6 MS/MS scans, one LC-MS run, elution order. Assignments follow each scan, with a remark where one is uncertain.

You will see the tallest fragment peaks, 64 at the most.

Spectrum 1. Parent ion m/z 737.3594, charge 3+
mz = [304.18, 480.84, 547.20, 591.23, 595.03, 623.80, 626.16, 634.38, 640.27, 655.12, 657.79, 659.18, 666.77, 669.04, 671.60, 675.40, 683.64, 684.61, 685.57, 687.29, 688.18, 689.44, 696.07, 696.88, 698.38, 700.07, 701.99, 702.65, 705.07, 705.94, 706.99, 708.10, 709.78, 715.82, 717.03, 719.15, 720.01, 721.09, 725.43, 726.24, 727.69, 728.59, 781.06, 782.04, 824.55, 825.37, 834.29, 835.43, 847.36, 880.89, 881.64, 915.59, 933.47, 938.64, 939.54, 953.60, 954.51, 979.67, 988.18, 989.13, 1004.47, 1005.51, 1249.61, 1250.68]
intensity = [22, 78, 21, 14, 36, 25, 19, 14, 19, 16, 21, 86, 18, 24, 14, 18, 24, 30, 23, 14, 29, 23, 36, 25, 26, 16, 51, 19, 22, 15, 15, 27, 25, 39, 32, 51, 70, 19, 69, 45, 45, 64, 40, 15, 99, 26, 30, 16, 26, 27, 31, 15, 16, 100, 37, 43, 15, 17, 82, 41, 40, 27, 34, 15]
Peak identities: y(2) = 304.18; y(4) = 547.20; y(5) = 675.40; y(7) = 847.36; y(8) 2+ = 480.84; y(10) 2+ = 595.03; y(13) 2+ = 781.06; y(14) 2+ = 824.55; y(15) 2+ = 880.89; y(16) 2+ = 938.64; y(16) 3+ = 626.16; y(17) 2+ = 988.18; y(17) 3+ = 659.18; b(11) = 1249.61; b(17) 2+ = 953.60; y(18) 3+ or y(12)-H2O 2+ = 708.10; b(11) isotope = 1250.68
Suggested sequence: SFVDISKEDLDLGDKNEER via the M+1 peak
Confidence: very high, 99%
Molecular formula: C93H149N25O37
Theoretical neutral mass: 2208.0546 Da
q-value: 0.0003

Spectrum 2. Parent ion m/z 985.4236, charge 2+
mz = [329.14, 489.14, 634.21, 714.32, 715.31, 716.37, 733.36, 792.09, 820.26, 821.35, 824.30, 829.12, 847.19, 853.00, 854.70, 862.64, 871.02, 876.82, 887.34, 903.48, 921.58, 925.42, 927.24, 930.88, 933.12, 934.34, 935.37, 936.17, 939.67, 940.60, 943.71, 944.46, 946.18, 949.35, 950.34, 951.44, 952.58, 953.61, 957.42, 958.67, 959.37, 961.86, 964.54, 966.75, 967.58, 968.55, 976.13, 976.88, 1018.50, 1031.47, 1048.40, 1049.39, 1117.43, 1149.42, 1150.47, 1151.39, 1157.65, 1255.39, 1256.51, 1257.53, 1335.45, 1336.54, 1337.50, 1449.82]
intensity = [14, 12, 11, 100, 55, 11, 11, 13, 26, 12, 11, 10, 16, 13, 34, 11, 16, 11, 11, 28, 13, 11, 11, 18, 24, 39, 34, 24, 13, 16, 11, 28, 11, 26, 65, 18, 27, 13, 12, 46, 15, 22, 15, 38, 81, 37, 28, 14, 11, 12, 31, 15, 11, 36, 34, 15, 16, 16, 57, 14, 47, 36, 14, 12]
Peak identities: y(3) = 329.14; y(4) = 489.14; y(6) = 733.36; y(7) = 847.19; y(8) = 934.34; y(9) = 1048.40; y(10) = 1149.42; y(11) = 1335.45; y(14) 2+ = 871.02; b(5) = 634.21; b(6) = 820.26; b(7)-H2O = 903.48; b(8)-NH3 = 1018.50; parent-H2O 2+ = 976.13; b(6) isotope = 821.35; y(9) isotope = 1049.39; y(11) isotope = 1336.54
Suggested sequence: VEYELWTNSNDEC(cam)GPR via the M+1 peak
Confidence: very high, 99%
Molecular formula: C83H121N23O31S
Theoretical neutral mass: 1967.8320 Da
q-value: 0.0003

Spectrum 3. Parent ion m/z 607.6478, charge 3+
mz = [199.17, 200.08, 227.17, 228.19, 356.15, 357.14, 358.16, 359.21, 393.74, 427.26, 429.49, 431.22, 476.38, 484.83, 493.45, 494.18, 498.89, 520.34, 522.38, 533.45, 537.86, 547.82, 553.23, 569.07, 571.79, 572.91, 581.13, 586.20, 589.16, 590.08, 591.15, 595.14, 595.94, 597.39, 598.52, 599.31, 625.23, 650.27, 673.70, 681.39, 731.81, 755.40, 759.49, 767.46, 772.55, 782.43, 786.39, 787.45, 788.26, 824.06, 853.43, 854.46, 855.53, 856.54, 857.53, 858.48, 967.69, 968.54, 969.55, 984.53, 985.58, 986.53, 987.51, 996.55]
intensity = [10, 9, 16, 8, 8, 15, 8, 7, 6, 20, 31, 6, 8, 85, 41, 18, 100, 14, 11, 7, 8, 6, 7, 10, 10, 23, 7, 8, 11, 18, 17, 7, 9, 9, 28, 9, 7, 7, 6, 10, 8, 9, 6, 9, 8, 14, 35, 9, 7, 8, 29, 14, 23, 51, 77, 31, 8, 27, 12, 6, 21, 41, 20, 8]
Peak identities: y(4) = 522.38; y(8) = 968.54; y(8) 2+ = 484.83; y(9) 2+ = 520.34; b(10) = 782.43; b(11) = 853.43; b(11) 2+ = 427.26; b(13) 2+ = 533.45; b(14) 2+ = 569.07; b(15) 2+ = 650.27; b(16) 2+ = 731.81; b(17) 2+ = 767.46; b(18) 2+ = 824.06; b(9) 2+ or a(5) = 356.15; b(11) isotope = 854.46; y(8) isotope = 969.55
Suggested sequence: AIGAAQAAGAAPDAYYALR
Confidence: low, 60%

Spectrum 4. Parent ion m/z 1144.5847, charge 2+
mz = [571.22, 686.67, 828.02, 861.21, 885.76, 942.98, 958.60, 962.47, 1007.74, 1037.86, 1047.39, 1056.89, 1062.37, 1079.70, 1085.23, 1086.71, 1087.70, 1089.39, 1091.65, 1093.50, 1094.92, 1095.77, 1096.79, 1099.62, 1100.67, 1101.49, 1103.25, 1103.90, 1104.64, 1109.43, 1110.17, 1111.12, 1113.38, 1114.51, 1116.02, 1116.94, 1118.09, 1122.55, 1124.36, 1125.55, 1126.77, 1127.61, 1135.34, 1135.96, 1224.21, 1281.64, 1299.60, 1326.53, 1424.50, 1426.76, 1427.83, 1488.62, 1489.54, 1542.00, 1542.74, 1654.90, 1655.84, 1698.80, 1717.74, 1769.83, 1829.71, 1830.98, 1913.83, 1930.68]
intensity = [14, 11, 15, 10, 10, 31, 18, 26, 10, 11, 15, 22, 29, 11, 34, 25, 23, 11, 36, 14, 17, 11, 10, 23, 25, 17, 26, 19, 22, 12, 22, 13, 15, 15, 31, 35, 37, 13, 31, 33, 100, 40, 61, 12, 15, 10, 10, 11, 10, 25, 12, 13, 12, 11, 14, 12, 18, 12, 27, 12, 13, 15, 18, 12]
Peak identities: y(5) = 571.22; y(8) = 962.47; y(9) = 1099.62; y(12) = 1426.76; y(13) = 1542.00; y(14) = 1654.90; y(14) 2+ = 828.02; y(15) = 1769.83; y(15) 2+ = 885.76; y(18) 2+ = 1079.70; b(7) = 861.21; b(9) = 1089.39; b(12) = 1488.62; b(15) = 1829.71; b(14)-H2O = 1698.80; b(16)-NH3 = 1913.83; parent-H2O 2+ = 1135.34; y(12) isotope = 1427.83; b(12) isotope = 1489.54
Suggested sequence: ELQFDLDNNVHYLDITPLK via the M+1 peak
Confidence: very high, 99%
Molecular formula: C104H159N25O33
Theoretical neutral mass: 2286.1532 Da
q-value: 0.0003

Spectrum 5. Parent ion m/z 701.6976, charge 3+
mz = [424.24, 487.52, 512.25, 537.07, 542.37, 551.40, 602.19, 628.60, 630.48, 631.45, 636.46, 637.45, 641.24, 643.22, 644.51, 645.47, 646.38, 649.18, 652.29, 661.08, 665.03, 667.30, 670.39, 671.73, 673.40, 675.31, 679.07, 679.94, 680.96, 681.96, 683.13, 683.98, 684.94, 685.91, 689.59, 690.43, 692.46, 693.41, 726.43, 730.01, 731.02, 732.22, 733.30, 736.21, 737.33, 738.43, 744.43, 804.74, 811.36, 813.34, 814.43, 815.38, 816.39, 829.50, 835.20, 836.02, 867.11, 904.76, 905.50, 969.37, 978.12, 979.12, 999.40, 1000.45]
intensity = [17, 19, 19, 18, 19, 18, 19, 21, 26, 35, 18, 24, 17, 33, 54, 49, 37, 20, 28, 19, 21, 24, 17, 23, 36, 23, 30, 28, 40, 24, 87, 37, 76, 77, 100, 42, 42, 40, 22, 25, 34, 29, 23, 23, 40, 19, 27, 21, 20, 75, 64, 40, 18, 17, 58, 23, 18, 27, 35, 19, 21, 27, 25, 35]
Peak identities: y(7) = 737.33; y(16) 2+ = 835.20; b(8) = 829.50; b(13) 2+ = 683.13; b(16) 2+ = 804.74; b(8)-H2O = 811.36; b(5)-H2O or b(10)-H2O 2+ = 512.25; y(7) isotope = 738.43
Suggested sequence: FEGVPMAPPDPILGVSEAFK via the M+2 peak
Confidence: low, 40%

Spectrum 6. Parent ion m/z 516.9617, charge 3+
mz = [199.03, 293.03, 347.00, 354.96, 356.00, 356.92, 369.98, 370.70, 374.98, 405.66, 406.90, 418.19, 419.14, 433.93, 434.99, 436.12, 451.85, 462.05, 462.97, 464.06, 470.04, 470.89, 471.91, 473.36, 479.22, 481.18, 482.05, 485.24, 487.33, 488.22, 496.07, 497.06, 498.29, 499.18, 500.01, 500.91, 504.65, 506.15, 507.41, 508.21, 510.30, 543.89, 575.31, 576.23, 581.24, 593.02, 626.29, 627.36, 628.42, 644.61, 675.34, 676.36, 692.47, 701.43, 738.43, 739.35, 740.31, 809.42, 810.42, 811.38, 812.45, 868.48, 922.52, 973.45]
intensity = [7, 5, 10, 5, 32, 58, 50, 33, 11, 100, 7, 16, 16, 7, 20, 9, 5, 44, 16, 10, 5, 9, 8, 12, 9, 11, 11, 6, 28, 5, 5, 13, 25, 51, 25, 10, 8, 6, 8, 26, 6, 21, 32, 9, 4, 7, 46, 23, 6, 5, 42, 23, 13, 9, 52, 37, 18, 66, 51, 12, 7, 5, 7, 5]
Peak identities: y(5) = 575.31; y(6) = 738.43; y(7) = 809.42; y(8) = 922.52; y(12) 2+ = 675.34; b(2) = 199.03; b(6) = 626.29; b(7) 2+ = 370.70; b(9) = 973.45; b(9) 2+ = 487.33; b(10) 2+ = 543.89; b(13) 2+ = 701.43; b(13)-H2O 2+ = 692.47; b(8) 2+ or y(7) 2+ = 405.66; y(8) 2+ or y(4) = 462.05; y(5) isotope = 576.23; b(6) isotope = 627.36
Suggested sequence: VVIDQAIAYLDSLK via the M+1 peak
Confidence: very high, 99%
Molecular formula: C71H118N16O22
Theoretical neutral mass: 1546.8607 Da
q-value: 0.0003

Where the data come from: Proteins were proteolysed with trypsin. Fragmentation: CID. The fragment scans are low resolution (about ±0.5 m/z).